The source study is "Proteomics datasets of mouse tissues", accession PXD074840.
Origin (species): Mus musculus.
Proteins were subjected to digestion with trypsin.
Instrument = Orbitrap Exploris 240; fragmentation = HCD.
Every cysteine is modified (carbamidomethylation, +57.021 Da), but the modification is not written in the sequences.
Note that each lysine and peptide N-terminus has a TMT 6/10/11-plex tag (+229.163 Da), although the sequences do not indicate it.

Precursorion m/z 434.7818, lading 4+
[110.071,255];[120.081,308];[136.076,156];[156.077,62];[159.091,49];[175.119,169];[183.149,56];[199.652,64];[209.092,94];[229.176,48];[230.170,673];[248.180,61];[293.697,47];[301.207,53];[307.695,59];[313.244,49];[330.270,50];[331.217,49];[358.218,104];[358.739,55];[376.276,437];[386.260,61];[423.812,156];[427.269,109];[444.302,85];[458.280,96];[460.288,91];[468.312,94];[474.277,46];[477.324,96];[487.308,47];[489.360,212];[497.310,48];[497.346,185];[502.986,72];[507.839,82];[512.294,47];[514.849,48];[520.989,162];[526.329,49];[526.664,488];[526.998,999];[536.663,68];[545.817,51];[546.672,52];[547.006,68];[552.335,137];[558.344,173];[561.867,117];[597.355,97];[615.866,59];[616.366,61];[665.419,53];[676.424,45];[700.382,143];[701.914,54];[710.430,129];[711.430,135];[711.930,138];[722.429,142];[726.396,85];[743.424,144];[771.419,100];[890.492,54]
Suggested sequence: RVEEFKLK
Reliability: secure, 99%
Runners-up: -
Formula: C72[13C]12H141N16[15N]3O19
Precursor mass error: +0.9 ppm
Precursor neutral mass: 1735.098 Da
Order not fixed by the main ion series: R1-E3
Annotated peaks: 376.28 y1; 489.36 y2; 423.81 y3++; 497.35 y4++; 561.87 y5++; 307.70 b3++; 743.42 b4; 890.49 b5; 468.31 b2-NH3; 597.36 b3-NH3; 726.40 b4-NH3; 615.87 b6-NH3++; 120.08 F immonium; 230.17 intact tag; 616.37 b6-NH3++ M+1